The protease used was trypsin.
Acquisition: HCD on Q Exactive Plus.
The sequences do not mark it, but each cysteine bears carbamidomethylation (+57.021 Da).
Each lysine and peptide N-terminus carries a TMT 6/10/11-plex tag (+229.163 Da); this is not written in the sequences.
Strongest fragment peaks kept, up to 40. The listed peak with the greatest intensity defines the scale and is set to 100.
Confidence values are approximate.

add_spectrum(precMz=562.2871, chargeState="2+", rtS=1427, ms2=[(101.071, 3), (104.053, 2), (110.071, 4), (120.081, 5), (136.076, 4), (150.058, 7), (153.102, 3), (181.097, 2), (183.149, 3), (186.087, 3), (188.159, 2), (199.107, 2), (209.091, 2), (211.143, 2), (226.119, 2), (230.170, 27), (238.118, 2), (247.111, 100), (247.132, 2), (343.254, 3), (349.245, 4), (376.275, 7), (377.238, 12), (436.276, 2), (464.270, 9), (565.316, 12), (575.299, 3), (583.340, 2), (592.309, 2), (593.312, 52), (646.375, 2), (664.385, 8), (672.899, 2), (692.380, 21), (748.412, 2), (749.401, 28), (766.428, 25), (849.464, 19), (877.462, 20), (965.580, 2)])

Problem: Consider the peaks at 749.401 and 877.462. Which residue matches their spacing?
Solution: The step is 128.061; glutamine (Q) has residue mass 128.059 and matches it.

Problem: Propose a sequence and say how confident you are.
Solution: FSEVGQPM (0.99)

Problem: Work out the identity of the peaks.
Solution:
immonium Q: 101.07
immonium M: 104.05
immonium F: 120.08
y1: 150.06
internal-GQ: 186.09
internal-QP: 226.12
whole tag: 230.17
y2: 247.11
a1: 349.25
b1: 377.24
a2: 436.28
b2: 464.27
a3: 565.32
b3-H2O: 575.30
b3: 593.31
a4: 664.39
b4: 692.38
b5: 749.40
a6: 849.46
b6: 877.46